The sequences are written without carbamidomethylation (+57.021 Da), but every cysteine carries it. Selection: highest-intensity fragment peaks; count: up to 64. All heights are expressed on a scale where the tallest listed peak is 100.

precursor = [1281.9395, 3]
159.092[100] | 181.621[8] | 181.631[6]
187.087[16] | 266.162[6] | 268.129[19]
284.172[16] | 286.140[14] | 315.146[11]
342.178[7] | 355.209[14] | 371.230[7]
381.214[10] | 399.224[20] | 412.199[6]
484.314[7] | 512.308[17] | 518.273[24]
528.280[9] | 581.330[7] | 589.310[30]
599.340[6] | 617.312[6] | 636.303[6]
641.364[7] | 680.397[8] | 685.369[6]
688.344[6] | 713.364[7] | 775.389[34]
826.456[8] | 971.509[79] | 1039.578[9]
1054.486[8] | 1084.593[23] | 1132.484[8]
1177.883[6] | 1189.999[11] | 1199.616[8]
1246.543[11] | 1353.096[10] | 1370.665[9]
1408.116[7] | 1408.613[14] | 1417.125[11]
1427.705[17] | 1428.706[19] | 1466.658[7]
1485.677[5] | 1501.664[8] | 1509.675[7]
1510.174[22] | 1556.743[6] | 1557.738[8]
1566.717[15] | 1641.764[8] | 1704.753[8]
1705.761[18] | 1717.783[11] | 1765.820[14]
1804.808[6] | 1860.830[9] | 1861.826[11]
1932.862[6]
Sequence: GAWPSTLLSVQNVIDCGNAGSCEGGNDLPVWAYAHK - probable
Modifications: only the fixed ones; Molecular formula: C167H251N47O54S2; Calculated mass: 3842.7781 Da; Precursor error: +4.8 ppm; Explained intensity: 66%; Bond coverage: 15 of 35; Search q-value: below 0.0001; Protein: Cathepsin Z (ctsz, Q9EPP7); Precursor neutral mass: 3842.797 Da; Residues whose order the peaks leave open: G1-W3, S5-L7, S9-A19, G20-C22, G24-N26, P29-V30, H35-K36
Ions assigned: {"159.092": "Imm-W", "266.162": "y2-H2O+", "268.129": "internal PST-H2O", "284.172": "y2+", "286.140": "internal PST", "315.146": "b3+", "342.178": "internal VQN", "355.209": "y3+", "399.224": "internal PSTL", "412.199": "b4+", "512.308": "internal PSTLL", "518.273": "y4+", "589.310": "y5+", "599.340": "internal PSTLLS", "617.312": "internal PVWAY", "685.369": "a7+", "688.344": "internal PVWAYA", "713.364": "b7+", "775.389": "y6+", "971.509": "y8+", "1084.593": "y9+", "1199.616": "y10+", "1408.116": "y26-NH3++", "1408.613": "y26-NH3++ iso1", "1427.705": "y13+", "1428.706": "y13+ iso1", "1509.675": "y28++", "1510.174": "y28++ iso1", "1556.743": "y14+", "1557.738": "y14+ iso1", "1860.830": "y17+", "1861.826": "y17+ iso1"}

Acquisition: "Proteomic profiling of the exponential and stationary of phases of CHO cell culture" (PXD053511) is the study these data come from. Origin (species): Cricetulus griseus. The sample was digested using trypsin. Mass spectrometer Orbitrap Eclipse, fragmentation HCD.